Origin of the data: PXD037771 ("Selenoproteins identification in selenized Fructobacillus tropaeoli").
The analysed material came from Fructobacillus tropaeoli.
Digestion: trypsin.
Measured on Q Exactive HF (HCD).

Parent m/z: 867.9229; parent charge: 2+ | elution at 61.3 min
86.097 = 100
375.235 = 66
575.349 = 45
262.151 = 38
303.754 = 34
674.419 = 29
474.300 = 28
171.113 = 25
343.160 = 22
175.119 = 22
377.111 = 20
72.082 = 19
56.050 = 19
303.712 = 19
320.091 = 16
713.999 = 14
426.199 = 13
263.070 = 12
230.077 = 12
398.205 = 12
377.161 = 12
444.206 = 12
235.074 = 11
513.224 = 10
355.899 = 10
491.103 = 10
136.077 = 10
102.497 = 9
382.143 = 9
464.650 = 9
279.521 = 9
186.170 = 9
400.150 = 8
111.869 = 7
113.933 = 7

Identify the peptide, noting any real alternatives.
LGGDM(ox)SFSSYVTVISR (near certain)

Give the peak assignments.
y1 (175.119), y2 (262.151), y3 (375.235), y4 (474.300), y5 (575.349), y6 (674.419), b2 (171.113), b4 (343.160), b5-64 (426.199), int GGD (230.077), int M(ox)S (235.074), int DM(ox) (263.070), int GDM(ox) (320.091), int GGDM(ox) (377.111), int M(ox)SF (382.143), imm. V (72.082), imm. L/I (86.097), imm. Y (136.077)

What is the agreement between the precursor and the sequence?
The mass error is +1.0 ppm, as the calculated m/z is 867.9220.

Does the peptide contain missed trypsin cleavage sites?
There are none.

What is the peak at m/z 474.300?
That peak, m/z 474.300, is y4: the last 4 residues (VISR), charge 1+.

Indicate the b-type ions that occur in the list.
b2 and b4.